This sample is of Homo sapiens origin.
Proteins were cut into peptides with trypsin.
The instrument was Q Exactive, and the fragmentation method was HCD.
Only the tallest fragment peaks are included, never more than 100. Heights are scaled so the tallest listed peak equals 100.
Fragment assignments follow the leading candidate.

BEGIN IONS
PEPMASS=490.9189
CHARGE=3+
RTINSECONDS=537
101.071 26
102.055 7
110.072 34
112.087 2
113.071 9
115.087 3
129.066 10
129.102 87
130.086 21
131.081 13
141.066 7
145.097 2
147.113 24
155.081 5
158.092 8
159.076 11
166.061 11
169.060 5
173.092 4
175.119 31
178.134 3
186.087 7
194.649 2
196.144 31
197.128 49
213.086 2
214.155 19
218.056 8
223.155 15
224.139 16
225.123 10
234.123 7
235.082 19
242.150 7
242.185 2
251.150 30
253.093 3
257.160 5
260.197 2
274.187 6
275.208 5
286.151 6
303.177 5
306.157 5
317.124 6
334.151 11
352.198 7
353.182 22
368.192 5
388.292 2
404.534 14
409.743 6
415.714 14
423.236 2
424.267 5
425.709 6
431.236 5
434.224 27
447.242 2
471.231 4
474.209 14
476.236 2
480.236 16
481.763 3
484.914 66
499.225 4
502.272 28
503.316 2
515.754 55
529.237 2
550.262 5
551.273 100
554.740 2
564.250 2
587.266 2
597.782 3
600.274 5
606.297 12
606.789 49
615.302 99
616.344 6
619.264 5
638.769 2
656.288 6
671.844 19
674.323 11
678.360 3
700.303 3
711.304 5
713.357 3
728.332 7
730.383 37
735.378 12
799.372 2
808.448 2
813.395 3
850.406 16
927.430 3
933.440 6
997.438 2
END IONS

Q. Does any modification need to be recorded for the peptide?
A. No reportable modification.

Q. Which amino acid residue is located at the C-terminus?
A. Arginine, R.

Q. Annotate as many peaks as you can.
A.
y1	175.119
y2	303.177
y3	431.236
y4	502.272
y6	674.323
y7++	415.714
y8++	480.236
y9++	515.754
y10++	551.273
y11++	615.302
y12++	671.844
b2	242.150
y1-NH3	158.092
y2-NH3	286.151
y5-NH3	600.274
y7-NH3	813.395
y8-H2O++	471.231
y11-H2O++	606.297
y11-NH3++	606.789
b2-H2O	224.139
b2-NH3	225.123
b3-H2O	352.198
b3-NH3	353.182
b4-H2O	423.236
b9-H2O++	476.236
a1	101.071
a2	214.155
precursor-H2O+++	484.914
immonium E	102.055
immonium R-NH3	112.087

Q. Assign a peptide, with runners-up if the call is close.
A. QLQAAERGDAQQR (prob. 99%)

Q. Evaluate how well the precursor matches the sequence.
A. Expected m/z 490.9184; deviation +0.9 ppm.

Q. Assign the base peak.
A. m/z 551.273 is y10++: the last 10 residues (AAERGDAQQR), charge 2+.